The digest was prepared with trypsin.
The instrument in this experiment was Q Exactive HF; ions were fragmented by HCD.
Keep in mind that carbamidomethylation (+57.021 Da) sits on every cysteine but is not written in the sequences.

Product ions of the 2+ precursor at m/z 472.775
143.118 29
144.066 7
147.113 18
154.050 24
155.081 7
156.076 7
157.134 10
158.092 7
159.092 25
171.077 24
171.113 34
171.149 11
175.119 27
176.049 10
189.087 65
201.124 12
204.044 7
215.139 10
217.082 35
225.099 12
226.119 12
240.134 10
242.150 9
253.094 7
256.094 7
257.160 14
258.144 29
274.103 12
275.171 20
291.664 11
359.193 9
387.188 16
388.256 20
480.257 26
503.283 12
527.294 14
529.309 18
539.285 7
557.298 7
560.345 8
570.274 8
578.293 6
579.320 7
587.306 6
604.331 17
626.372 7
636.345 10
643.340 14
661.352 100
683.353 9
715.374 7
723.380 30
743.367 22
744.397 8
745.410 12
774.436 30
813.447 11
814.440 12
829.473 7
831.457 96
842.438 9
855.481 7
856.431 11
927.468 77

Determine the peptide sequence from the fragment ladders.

A precursor at m/z 472.775 with charge 2+ means a neutral mass of 943.535 Da.

y ions, from the C-terminus, starting at water plus a proton (19.018):
y1 147.113: +128.095 = K
y2 275.171: +128.058 = Q
y3 388.256: +113.085 = L/I
y4 503.283: +115.027 = D
y5 604.331: +101.048 = T
y6 661.352: +57.021 = G
y7 774.436: +113.084 = L/I
y8 831.457: +57.021 = G
Last y ion to MH+: 113.09 = L/I

From a start of one proton (1.007), the b ions read from the N-terminal end:
b2 171.113: +170.106 = a gap (could be A + V, or G + L/I, in either order)
b ion 557.298: +386.185 = a gap, not read here
From the last b ion to the whole peptide (MH+ - H2O): 369.23 = a gap, not read here

Peptide match LGLGTDLQK; calc. mass 943.534 Da. Caveat: nothing in these steps tells L from I.

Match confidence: 99%
Assigned peaks: y6+ (661.352); y8+ (831.457); b2+ (171.113); y7+ (774.436); y2-NH3+ (258.144); a2+ (143.118); y2+ (275.171); y3+ (388.256); y1+ (147.113); y5+ (604.331); int(LGTD) (387.188); y2-H2O+ (257.160); y6-H2O+ (643.340); int(GTD) (274.103); y4+ (503.283); y8-H2O+ (813.447); b6-H2O+ (539.285); int(GTD-H2O) (256.094); b6+ (557.298); y5-NH3+ (587.306)